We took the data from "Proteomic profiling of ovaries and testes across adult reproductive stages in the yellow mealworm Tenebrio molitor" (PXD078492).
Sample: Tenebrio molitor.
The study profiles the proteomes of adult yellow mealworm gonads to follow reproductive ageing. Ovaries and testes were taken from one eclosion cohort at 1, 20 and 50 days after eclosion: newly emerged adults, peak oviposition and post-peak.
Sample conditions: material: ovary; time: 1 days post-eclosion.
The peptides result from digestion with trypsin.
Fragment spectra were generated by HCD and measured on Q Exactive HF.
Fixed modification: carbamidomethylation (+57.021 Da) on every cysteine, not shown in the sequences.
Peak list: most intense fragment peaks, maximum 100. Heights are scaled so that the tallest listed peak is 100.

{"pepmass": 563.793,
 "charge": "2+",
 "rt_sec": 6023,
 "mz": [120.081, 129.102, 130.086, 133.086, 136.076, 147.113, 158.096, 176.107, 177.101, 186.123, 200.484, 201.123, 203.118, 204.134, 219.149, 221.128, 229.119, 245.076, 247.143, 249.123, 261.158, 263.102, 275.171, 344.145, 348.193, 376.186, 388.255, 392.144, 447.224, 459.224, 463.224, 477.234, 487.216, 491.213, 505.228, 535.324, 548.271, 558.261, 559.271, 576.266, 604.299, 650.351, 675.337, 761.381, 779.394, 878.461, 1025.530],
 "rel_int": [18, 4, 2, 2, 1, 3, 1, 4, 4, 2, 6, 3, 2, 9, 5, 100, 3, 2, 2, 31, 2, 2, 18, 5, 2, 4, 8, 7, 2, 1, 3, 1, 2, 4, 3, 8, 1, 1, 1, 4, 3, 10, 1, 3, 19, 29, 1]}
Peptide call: TFVEDFLAGK
Confidence: 99%
Could also be: none in contention
Mods: none; Formula: C53H79N11O16; Theoretical neutral mass: 1125.5706 Da; Explained intensity: 90%; Source protein: Protein disulfide-isomerase (GEV33_011482, A0A8J6HC11); Location: 341-350; Protein's organism: Tenebrio molitor; Observed mass: 1125.571 Da; Stretches of unproven order: none
Fragment matches:
  221.128 a2
  249.123 b2
  878.461 y8
  779.394 y7
  275.171 y3
  120.081 imm. F
  650.351 y6
  204.134 y2
  388.255 y4
  535.324 y5
  392.144 EDF internal
  219.149 FV-CO internal
  344.145 VED internal
  129.102 y1-H2O
  491.213 FVED internal
  376.186 FVE internal
  505.228 EDFL internal
  229.119 VE internal
  201.123 VE-CO internal
  761.381 y7-H2O
  147.113 y1
  263.102 DF internal
  186.123 y2-H2O
  245.076 ED internal
  348.193 b3
  261.158 FL internal
  247.143 FV internal
  447.224 DFLA internal
  130.086 y1-NH3
  459.224 b4-H2O
  477.234 b4
  1025.530 y9